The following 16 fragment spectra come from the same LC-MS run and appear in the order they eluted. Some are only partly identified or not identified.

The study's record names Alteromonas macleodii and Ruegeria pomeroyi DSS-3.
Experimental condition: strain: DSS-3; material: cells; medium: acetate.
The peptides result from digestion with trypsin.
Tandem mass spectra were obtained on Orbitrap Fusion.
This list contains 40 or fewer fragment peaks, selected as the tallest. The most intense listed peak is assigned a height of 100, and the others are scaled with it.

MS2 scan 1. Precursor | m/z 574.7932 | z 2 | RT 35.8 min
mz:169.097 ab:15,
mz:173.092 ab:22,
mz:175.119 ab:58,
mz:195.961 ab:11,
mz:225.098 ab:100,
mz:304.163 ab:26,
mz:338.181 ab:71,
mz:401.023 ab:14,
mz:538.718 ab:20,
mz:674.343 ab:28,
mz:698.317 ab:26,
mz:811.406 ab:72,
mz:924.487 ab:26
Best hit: SHLHGAEELR
Assignment confidence: 90%
Next best: none in contention
Elemental formula: C48H77N17O16
Precursor error: -1.4 ppm
Bond coverage: 4 of 9
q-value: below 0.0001
Observed mass: 1147.572 Da
Matched peaks:
- 175.119: y1
- 674.343: y6
- 811.406: y7
- 924.487: y8
- 225.098: b2
- 338.181: b3

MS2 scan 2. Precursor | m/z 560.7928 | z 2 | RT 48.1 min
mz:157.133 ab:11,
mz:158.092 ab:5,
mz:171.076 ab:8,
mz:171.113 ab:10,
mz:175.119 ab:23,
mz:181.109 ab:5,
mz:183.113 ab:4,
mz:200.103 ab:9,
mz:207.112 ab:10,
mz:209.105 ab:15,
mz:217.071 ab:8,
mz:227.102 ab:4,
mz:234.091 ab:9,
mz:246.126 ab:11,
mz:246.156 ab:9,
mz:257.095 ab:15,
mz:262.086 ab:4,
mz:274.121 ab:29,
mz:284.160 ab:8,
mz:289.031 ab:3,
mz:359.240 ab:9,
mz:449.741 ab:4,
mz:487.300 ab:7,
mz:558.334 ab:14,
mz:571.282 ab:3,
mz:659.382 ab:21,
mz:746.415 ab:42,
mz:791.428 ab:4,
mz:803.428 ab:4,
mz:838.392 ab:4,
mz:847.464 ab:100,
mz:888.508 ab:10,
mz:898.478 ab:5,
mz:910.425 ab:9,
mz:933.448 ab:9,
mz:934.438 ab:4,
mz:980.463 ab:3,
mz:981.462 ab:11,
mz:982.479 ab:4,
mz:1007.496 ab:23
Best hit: IC[+57.0215]TSTAQIAR
Assignment confidence: 99%
Next best: none in contention
Elemental formula: C45H81N15O16S
Precursor error: +0.4 ppm
Bond coverage: 9 of 9
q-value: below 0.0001
Observed mass: 1119.571 Da
Matched peaks:
- 175.119: y1
- 246.156: y2
- 359.240: y3
- 487.300: y4
- 558.334: y5
- 659.382: y6
- 746.415: y7
- 847.464: y8
- 1007.496: y9
- 274.121: b2
- 158.092: y1-17
- 246.126: a2
- 200.103: int AQ
- 234.091: int C[+57.0215]T-28
- 262.086: int C[+57.0215]T

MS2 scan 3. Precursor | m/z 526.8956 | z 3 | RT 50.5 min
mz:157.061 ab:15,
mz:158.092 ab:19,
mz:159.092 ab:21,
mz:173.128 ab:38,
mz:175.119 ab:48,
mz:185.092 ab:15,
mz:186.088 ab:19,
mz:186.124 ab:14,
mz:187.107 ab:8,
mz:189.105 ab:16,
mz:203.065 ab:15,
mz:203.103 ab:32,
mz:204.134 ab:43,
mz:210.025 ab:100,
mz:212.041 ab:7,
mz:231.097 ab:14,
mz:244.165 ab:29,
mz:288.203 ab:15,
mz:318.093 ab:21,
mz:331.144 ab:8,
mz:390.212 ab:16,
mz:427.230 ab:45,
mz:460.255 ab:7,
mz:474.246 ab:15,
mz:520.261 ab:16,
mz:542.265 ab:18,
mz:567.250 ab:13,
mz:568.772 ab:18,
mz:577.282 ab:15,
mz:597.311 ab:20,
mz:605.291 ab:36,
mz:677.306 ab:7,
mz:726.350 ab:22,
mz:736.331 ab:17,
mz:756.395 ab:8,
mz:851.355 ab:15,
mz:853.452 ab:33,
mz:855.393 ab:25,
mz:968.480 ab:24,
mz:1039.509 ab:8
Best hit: TETNHDQAEYWGK
Assignment confidence: 90%
Next best: none in contention
Elemental formula: C68H95N19O25
Precursor error: -6.1 ppm
Bond coverage: 4 of 12
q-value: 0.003
Observed mass: 1577.665 Da
Matched peaks:
- 204.134: y2
- 390.212: y3
- 567.250: y9^2
- 231.097: b2
- 186.124: y2-18
- 187.107: y2-17
- 736.331: y6-17
- 203.103: a2
- 159.092: immonium W

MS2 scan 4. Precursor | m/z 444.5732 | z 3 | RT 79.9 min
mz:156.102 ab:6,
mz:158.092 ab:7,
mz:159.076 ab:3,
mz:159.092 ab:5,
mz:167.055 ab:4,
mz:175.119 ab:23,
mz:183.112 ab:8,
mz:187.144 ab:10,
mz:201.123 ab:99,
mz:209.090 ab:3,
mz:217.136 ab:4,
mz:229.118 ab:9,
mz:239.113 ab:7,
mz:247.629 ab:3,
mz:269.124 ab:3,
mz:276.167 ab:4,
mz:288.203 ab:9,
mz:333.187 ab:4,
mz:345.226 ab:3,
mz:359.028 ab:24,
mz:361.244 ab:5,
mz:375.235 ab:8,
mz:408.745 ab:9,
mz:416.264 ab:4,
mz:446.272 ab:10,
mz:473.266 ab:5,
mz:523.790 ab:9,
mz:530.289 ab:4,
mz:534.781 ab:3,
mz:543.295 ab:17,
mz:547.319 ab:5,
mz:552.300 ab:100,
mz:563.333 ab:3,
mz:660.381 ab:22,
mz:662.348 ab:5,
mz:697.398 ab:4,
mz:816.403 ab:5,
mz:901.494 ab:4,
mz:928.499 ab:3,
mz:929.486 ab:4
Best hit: DLGTERPFAGLR
Assignment confidence: 99%
Next best: none in contention
Elemental formula: C58H94N18O18
Precursor error: -1.2 ppm
Bond coverage: 10 of 11
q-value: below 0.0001
Observed mass: 1330.698 Da
Matched peaks:
- 175.119: y1
- 288.203: y2
- 345.226: y3
- 416.264: y4
- 563.333: y5
- 660.381: y6
- 408.745: y7^2
- 473.266: y8^2
- 523.790: y9^2
- 552.300: y10^2
- 229.118: b2
- 158.092: y1-17
- 928.499: y8-17
- 543.295: y10-18^2
- 201.123: a2
- 159.076: int GT

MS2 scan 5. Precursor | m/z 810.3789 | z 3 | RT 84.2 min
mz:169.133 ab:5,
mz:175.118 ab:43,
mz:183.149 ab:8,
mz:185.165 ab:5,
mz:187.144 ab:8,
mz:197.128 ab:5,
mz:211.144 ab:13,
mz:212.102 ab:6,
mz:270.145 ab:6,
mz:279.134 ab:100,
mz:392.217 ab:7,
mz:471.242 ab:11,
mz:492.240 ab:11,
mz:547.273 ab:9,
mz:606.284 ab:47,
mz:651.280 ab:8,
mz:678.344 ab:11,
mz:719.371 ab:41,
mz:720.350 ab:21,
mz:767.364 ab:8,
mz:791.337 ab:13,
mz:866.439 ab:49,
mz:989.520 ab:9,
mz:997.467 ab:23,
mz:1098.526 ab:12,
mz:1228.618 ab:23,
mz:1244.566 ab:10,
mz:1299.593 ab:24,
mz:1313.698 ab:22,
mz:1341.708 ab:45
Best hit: LPVSQHAM[+15.9949]SYGGSTMFLNTTDR
Assignment confidence: 90%
Next best: none in contention
Elemental formula: C103H161N29O35S2
Precursor error: -0.1 ppm
Bond coverage: 10 of 21
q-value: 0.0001
Observed mass: 2428.115 Da
Matched peaks:
- 175.118: y1
- 492.240: y4
- 606.284: y5
- 719.371: y6
- 866.439: y7
- 997.467: y8
- 1098.526: y9
- 1299.593: y12
- 211.144: b2
- 1244.566: b12
- 183.149: a2
- 169.133: int PV-28
- 197.128: int PV

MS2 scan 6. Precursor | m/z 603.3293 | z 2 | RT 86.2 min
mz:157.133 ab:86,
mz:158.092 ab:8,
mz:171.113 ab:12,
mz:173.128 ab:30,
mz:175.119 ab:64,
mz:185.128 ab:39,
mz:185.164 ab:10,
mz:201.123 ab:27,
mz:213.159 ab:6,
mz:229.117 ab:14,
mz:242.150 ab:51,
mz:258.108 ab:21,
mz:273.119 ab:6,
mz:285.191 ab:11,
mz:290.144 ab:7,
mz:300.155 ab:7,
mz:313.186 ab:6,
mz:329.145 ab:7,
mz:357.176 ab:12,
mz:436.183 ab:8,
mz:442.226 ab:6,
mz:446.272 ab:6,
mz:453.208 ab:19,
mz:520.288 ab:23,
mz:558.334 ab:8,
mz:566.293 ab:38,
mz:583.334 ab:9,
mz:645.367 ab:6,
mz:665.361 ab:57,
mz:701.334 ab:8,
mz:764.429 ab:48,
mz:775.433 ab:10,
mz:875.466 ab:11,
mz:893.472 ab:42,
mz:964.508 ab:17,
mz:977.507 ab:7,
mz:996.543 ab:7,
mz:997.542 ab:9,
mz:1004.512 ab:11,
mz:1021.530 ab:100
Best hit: ALGAEVVLYDR
Assignment confidence: 99%
Next best: none in contention
Elemental formula: C54H88N14O17
Precursor error: -0.9 ppm
Bond coverage: 9 of 10
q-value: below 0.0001
Observed mass: 1204.644 Da
Matched peaks:
- 175.119: y1
- 290.144: y2
- 453.208: y3
- 566.293: y4
- 665.361: y5
- 764.429: y6
- 893.472: y7
- 964.508: y8
- 1021.530: y9
- 185.128: b2
- 242.150: b3
- 313.186: b4
- 442.226: b5
- 158.092: y1-17
- 273.119: y2-17
- 436.183: y3-17
- 875.466: y7-18
- 1004.512: y9-17
- 157.133: a2
- 285.191: a4
- 171.113: int LG
- 185.164: int VL-28
- 201.123: int EV-28
- 213.159: int VL
- 229.117: int EV
- 258.108: int GAE
- 300.155: int AEV
- 357.176: int GAEV

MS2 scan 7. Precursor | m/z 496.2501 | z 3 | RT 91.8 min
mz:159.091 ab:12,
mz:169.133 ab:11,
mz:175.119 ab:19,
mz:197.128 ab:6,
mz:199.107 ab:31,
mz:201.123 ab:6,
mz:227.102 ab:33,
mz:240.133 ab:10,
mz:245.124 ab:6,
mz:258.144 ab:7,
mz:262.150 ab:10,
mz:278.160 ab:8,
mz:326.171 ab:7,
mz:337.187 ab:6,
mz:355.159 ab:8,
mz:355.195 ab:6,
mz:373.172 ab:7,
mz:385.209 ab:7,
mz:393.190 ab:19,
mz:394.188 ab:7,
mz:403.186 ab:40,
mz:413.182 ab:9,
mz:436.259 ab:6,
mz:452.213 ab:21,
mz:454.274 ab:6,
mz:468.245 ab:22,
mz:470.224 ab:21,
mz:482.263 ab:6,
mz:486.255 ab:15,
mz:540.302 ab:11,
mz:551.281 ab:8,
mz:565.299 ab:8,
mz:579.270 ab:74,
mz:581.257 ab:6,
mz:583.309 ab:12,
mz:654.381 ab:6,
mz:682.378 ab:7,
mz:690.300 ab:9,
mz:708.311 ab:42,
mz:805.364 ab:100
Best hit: EKDLPVPEWMSR
Assignment confidence: 99%
Next best: none in contention
Elemental formula: C66H103N17O20S
Precursor error: -0.1 ppm
Bond coverage: 10 of 11
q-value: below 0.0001
Observed mass: 1485.728 Da
Matched peaks:
- 175.119: y1
- 262.150: y2
- 393.190: y3
- 579.270: y4
- 708.311: y5
- 805.364: y6
- 403.186: y6^2
- 258.144: b2
- 373.172: b3
- 486.255: b4
- 583.309: b5
- 682.378: b6
- 245.124: y2-17
- 690.300: y5-18
- 240.133: b2-18
- 355.159: b3-18
- 468.245: b4-18
- 565.299: b5-18
- 654.381: a6
- 169.133: int PV-28
- 197.128: int PV
- 199.107: int PE-28
- 227.102: int PE
- 326.171: int DLP
- 413.182: int PEW
- 159.091: immonium W

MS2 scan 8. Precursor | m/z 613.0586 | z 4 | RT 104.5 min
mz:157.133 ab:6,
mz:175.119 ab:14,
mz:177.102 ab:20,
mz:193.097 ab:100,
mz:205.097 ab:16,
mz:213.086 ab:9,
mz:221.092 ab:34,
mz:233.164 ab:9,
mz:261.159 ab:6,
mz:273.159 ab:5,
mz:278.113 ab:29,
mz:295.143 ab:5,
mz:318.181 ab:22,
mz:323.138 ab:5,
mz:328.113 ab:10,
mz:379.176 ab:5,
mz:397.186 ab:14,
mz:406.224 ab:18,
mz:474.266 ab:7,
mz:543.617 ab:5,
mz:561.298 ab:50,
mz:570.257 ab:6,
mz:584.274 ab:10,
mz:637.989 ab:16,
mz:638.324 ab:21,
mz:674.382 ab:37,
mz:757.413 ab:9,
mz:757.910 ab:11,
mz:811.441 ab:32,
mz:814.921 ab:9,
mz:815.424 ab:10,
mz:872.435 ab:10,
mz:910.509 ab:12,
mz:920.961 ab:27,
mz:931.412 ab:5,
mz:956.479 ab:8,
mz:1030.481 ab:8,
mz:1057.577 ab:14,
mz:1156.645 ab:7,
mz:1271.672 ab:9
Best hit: GYGFIAPDDGGKDVFVHISAVER
Assignment confidence: 99%
Next best: none in contention
Elemental formula: C111H165N29O34
Precursor error: -0.8 ppm
Bond coverage: 16 of 22
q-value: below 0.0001
Observed mass: 2448.205 Da
Matched peaks:
- 175.119: y1
- 474.266: y4
- 561.298: y5
- 674.382: y6
- 811.441: y7
- 406.224: y7^2
- 910.509: y8
- 1057.577: y9
- 1156.645: y10
- 1271.672: y11
- 757.413: y14^2
- 814.921: y15^2
- 543.617: y15^3
- 872.435: y16^2
- 920.961: y17^2
- 956.479: y18^2
- 637.989: y18^3
- 221.092: b2
- 278.113: b3
- 193.097: a2
- 177.102: int GF-28
- 205.097: int GF
- 213.086: int PD
- 233.164: int FI-28
- 261.159: int FI
- 318.181: int GFI
- 328.113: int PDD
- 638.324: y18^3 isotope
- 757.910: y14^2 isotope
- 815.424: y15^2 isotope

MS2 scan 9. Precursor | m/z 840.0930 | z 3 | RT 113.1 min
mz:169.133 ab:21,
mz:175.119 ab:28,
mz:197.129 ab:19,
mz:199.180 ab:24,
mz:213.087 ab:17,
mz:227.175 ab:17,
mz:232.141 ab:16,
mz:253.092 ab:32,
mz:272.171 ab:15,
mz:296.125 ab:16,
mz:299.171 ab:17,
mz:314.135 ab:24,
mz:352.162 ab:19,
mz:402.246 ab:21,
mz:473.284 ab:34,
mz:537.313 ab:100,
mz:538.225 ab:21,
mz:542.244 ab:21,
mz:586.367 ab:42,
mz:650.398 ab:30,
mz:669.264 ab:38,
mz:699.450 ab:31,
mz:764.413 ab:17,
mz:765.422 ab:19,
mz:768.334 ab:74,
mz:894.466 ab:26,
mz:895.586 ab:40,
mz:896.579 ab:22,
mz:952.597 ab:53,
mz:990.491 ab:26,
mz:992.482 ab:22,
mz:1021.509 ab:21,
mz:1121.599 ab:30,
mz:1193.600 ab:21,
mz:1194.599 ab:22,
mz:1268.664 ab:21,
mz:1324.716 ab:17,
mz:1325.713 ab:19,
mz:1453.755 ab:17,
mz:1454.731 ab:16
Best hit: DHVADMVPDTIDEQGPVIIAGIGR
Assignment confidence: 99%
Next best: none in contention
Elemental formula: C108H176N30O37S
Precursor error: +1.5 ppm
Bond coverage: 13 of 23
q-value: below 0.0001
Observed mass: 2517.257 Da
Matched peaks:
- 175.119: y1
- 232.141: y2
- 402.246: y4
- 473.284: y5
- 586.367: y6
- 699.450: y7
- 952.597: y10
- 1324.716: y13
- 253.092: b2
- 352.162: b3
- 538.225: b5
- 669.264: b6
- 768.334: b7
- 1193.600: y23-17^2
- 169.133: int VP-28
- 197.129: int VP
- 213.087: int PD
- 296.125: int PDT-18
- 299.171: int AGIG
- 314.135: int PDT
- 542.244: int PDTID
- 1325.713: y13 isotope
Probably co-isolated: ILGQFNLEDIPPAPR (2+), giving b2 227.175, y2 272.171, y5 537.313, y6 650.398, y7 765.422, y8 894.466, y10 1121.599, y11 1268.664

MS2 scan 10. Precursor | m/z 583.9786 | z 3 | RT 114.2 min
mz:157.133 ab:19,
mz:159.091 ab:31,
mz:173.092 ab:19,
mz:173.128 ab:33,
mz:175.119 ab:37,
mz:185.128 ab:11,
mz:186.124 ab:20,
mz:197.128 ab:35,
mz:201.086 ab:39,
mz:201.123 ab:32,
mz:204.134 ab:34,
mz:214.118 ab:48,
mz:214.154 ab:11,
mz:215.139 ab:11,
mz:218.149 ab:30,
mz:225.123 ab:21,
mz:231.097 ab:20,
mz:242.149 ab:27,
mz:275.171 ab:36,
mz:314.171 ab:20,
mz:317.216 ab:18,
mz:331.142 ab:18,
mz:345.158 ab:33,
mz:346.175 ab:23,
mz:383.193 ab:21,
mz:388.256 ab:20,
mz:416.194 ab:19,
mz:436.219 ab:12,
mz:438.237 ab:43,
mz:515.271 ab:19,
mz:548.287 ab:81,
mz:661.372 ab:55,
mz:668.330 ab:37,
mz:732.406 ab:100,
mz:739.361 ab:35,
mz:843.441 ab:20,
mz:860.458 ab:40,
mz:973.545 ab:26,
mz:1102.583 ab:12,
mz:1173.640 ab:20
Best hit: GGVYSIAELQALC[+57.0215]AVAK
Assignment confidence: 99%
Next best: none in contention
Elemental formula: C77H128N20O24S
Precursor error: +0.5 ppm
Bond coverage: 11 of 16
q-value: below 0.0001
Observed mass: 1748.914 Da
Matched peaks:
- 218.149: y2
- 317.216: y3
- 388.256: y4
- 548.287: y5
- 661.372: y6
- 732.406: y7
- 860.458: y8
- 973.545: y9
- 1102.583: y10
- 1173.640: y11
- 214.118: b3
- 201.123: y2-17
- 843.441: y8-17
- 186.124: a3
- 157.133: int IA-28
- 173.092: int AE-28
- 185.128: int IA
- 201.086: int AE
- 214.154: int LQ-28
- 242.149: int LQ
- 314.171: int IAE
- 331.142: int C[+57.0215]AV
- 345.158: int ALC[+57.0215]
- 416.194: int ALC[+57.0215]A

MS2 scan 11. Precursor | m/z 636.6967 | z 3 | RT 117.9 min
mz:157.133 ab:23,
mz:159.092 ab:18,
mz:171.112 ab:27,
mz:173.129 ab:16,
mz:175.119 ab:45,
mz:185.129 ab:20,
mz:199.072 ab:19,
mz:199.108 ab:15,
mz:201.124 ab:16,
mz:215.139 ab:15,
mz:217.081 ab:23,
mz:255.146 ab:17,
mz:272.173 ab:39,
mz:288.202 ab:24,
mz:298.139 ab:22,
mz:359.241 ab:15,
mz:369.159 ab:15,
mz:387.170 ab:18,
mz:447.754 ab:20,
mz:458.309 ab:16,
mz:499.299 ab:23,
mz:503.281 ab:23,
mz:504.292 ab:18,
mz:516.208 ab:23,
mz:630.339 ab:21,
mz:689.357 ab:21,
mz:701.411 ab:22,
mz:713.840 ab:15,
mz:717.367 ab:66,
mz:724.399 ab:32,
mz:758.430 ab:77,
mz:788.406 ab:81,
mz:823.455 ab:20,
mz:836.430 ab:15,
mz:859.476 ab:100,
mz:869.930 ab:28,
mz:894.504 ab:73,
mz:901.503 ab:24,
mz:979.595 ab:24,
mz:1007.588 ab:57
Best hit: VLRPEEVALLASMNIPR
Assignment confidence: 80%
Next best: ILRPEDVALLASMNIPR (confidence 5%)
The evidence is split between these peptides.
Observed mass: 1907.068 Da
Matched peaks under the best match:
- 175.119: y1
- 272.173: y2
- 499.299: y4
- 630.339: y5
- 717.367: y6
- 788.406: y7
- 901.503: y8
- 724.399: b6
- 823.455: b7
- 894.504: b8
- 447.754: b8^2
- 1007.588: b9
- 504.292: b9^2
- 255.146: y2-17
- 979.595: a9
- 157.133: int AL-28
- 171.112: int VA
- 185.129: int AL

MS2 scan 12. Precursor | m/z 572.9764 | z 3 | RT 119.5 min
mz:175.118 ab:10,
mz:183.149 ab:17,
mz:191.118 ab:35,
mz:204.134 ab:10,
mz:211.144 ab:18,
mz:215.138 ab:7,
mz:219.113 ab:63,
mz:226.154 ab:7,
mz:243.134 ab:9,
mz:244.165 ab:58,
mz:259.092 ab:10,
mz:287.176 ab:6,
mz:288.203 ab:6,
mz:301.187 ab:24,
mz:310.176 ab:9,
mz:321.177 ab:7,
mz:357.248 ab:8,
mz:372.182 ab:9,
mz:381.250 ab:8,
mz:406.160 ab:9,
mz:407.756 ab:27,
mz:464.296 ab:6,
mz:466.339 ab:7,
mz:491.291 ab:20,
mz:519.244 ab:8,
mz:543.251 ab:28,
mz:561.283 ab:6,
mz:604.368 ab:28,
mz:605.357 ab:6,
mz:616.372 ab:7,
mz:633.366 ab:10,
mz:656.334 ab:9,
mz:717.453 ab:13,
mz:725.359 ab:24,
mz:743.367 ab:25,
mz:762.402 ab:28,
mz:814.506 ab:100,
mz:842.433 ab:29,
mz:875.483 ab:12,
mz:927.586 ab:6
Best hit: ERQEISVIEEFLPK
Assignment confidence: 99%
Next best: none in contention
Elemental formula: C77H125N19O25
Precursor error: -1.2 ppm
Bond coverage: 7 of 13
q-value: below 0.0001
Observed mass: 1715.907 Da
Matched peaks:
- 244.165: y2
- 357.248: y3
- 762.402: y6
- 875.483: y7
- 543.251: b4
- 656.334: b5
- 743.367: b6
- 842.433: b7
- 226.154: y2-18
- 725.359: b6-18
- 406.160: int EEF
- 519.244: int IEEF

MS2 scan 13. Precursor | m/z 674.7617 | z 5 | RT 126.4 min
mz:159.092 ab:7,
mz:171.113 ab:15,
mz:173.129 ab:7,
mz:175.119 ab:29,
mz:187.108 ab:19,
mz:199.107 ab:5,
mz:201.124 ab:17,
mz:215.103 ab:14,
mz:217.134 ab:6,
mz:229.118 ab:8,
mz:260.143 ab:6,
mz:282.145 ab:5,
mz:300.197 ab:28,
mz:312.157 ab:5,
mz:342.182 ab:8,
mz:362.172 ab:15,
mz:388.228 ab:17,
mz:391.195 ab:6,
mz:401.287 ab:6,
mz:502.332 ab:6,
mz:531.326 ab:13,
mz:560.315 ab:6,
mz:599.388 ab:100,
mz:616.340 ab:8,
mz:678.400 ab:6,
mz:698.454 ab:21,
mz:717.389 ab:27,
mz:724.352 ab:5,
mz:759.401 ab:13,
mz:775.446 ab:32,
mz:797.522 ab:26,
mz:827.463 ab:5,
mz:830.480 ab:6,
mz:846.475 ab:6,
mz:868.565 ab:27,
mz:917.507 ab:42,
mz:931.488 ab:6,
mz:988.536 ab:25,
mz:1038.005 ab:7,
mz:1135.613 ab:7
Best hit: MKPPFPAGAGLYGC[+57.0215]PTTVNNVESIAVVPTILR
Assignment confidence: 90%
Next best: none in contention
Elemental formula: C152H245N39O43S2
Precursor error: +2.9 ppm
Bond coverage: 9 of 31
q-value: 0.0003
Observed mass: 3368.772 Da
Matched peaks:
- 175.119: y1
- 401.287: y3
- 502.332: y4
- 599.388: y5
- 300.197: y5^2
- 698.454: y6
- 797.522: y7
- 868.565: y8
- 260.143: b2
- 724.352: b14^2
- 171.113: int GL
- 173.129: int TV-28
- 199.107: int PT
- 201.124: int TV
- 229.118: int VE
- 342.182: int PPF
- 391.195: int GLYG
Probably co-isolated: DVFASITDIVGGR (2+), giving b2 215.103, b3 362.172, y4 388.228, y6 616.340, y7 717.389, y9 917.507, y10 988.536, y11 1135.613

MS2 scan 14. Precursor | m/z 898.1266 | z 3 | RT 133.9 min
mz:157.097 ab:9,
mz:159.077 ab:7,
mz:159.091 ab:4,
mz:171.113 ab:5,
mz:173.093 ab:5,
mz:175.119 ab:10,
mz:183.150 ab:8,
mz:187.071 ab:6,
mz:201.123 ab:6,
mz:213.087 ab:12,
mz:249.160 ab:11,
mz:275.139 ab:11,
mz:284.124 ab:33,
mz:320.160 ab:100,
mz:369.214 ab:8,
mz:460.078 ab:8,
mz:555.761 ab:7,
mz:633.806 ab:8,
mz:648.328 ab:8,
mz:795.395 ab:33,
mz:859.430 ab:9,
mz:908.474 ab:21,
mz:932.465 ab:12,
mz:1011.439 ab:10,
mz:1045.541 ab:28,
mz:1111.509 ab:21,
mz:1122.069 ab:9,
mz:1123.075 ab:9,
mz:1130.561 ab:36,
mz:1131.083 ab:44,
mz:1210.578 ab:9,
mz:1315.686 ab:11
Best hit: GVYIPDALFSNSLGNVHLFGESSLR
Assignment confidence: 90%
Next best: none in contention
Elemental formula: C122H186N32O37
Precursor error: -2.9 ppm
Bond coverage: 10 of 24
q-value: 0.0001
Observed mass: 2691.358 Da
Matched peaks:
- 175.119: y1
- 648.328: y6
- 795.395: y7
- 908.474: y8
- 1045.541: y9
- 1315.686: y12
- 932.465: y17^2
- 1130.561: y21^2
- 157.097: b2
- 320.160: b3
- 1122.069: y21-17^2
- 159.077: int DA-28
- 171.113: int LG
- 187.071: int DA
- 201.123: int SL
- 213.087: int PD
- 284.124: int PDA

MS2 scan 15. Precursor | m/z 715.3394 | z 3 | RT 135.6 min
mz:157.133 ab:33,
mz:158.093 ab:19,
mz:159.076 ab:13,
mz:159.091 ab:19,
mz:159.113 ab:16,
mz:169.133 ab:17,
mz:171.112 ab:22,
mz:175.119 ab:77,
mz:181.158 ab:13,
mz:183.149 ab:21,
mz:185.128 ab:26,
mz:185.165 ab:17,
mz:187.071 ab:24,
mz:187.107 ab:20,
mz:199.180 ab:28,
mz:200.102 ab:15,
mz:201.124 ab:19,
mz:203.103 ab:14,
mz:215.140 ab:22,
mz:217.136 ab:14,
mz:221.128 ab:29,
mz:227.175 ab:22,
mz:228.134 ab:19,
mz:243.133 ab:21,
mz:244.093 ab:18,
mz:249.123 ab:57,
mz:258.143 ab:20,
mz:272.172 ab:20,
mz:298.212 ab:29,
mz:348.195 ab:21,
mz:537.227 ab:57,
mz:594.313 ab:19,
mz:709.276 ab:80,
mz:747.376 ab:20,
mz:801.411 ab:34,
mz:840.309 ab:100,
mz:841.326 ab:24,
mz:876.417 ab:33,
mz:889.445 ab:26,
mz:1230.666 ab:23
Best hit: TFVQDPLFGLSVMGDMAC[+57.0215]R
Assignment confidence: 90%
Next best: none in contention
Elemental formula: C93H146N24O28S3
Precursor error: +2.9 ppm
Bond coverage: 7 of 18
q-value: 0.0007
Observed mass: 2142.996 Da
Matched peaks:
- 175.119: y1
- 537.227: y4
- 709.276: y6
- 840.309: y7
- 249.123: b2
- 348.195: b3
- 801.411: b7
- 158.093: y1-17
- 221.128: a2
- 159.113: int SV-28
- 171.112: int GL
- 187.107: int SV
- 201.124: int LS
- 228.134: int VQ
- 244.093: int QD
- 258.143: int GLS

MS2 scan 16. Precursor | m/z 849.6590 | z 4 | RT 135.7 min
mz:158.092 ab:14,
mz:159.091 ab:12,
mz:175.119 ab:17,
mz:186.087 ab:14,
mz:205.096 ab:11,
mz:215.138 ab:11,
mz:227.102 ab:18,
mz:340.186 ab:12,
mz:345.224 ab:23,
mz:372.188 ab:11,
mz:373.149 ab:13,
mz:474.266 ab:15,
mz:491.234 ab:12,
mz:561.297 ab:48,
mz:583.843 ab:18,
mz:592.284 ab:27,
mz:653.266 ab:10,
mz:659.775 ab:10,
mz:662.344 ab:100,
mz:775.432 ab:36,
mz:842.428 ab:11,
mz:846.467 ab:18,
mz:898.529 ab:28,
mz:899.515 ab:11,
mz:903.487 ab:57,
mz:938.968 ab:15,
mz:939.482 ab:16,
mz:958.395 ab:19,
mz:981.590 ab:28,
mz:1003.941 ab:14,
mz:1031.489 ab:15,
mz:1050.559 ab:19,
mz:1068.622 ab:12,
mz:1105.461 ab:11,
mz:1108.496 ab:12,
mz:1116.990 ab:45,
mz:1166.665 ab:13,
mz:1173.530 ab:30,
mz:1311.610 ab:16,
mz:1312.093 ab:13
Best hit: NASHQDTGFFTEALSERDPELFGAITSELGR
Assignment confidence: 99%
Next best: none in contention
Elemental formula: C147H223N41O52
Precursor error: +0.1 ppm
Bond coverage: 16 of 30
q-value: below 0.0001
Observed mass: 3394.607 Da
Matched peaks:
- 175.119: y1
- 345.224: y3
- 474.266: y4
- 561.297: y5
- 662.344: y6
- 775.432: y7
- 846.467: y8
- 903.487: y9
- 1050.559: y10
- 938.968: y17^2
- 186.087: b2
- 653.266: b6
- 958.395: b9
- 1105.461: b10
- 1003.941: b18^2
- 1116.990: b20^2
- 1173.530: b21^2
- 659.775: b12-17^2
- 158.092: a2
- 205.096: int GF
- 215.138: int IT
- 227.102: int PE
- 340.186: int PEL